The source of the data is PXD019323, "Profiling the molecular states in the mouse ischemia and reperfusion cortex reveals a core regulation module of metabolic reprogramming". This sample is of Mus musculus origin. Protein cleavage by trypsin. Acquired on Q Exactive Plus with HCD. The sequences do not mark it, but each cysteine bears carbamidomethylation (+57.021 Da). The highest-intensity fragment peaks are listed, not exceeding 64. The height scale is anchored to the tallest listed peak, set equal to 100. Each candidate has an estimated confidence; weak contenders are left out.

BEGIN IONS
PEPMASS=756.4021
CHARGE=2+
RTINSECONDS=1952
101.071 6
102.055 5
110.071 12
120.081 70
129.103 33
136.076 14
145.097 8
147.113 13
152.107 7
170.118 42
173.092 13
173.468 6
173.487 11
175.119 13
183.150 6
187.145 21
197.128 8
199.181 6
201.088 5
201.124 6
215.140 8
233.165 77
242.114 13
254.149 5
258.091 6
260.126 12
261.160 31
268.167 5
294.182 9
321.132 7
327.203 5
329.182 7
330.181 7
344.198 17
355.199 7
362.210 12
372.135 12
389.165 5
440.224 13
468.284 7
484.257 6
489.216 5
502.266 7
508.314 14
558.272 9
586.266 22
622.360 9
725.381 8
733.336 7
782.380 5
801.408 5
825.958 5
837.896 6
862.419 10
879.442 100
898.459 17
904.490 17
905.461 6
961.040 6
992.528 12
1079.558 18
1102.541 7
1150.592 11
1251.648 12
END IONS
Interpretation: FITASLPCNK(hib)FK [very likely, 90%]
Modifications: hydroxyisobutyrylation on K10
Theoretical neutral mass: 1510.7854 Da
Mass error: +2.8 ppm
Matched intensity: 69%
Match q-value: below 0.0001
From protein: Receptor-type tyrosine-protein phosphatase S (Ptprs, B0V2N1)
Protein positions: 1656-1667
Residues whose order the peaks leave open: F1-I2
Fragment annotation: immonium F (120.081); y1-H2O (129.103); internal TA-CO (145.097); y1 (147.113); internal TA (173.092); internal IT-CO (187.145); internal IT-H2O (197.128); internal SL (201.124); internal IT (215.140); a2 (233.165); internal TAS-H2O (242.114); internal PC (258.091); internal TAS (260.126); b2 (261.160); y2 (294.182); internal NK(hib) (329.182); b3-H2O (344.198); b3 (362.210); internal PCN (372.135); y6++ (440.224); internal CNK(hib) (489.216); b5-H2O (502.266); y3 (508.314); internal PCNK(hib) (586.266); y4 (622.360); internal PCNK(hib)F (733.336); y5 (782.380); y6-NH3 (862.419); y6 (879.442); y7 (992.528); y8 (1079.558); y9 (1150.592); y10 (1251.648)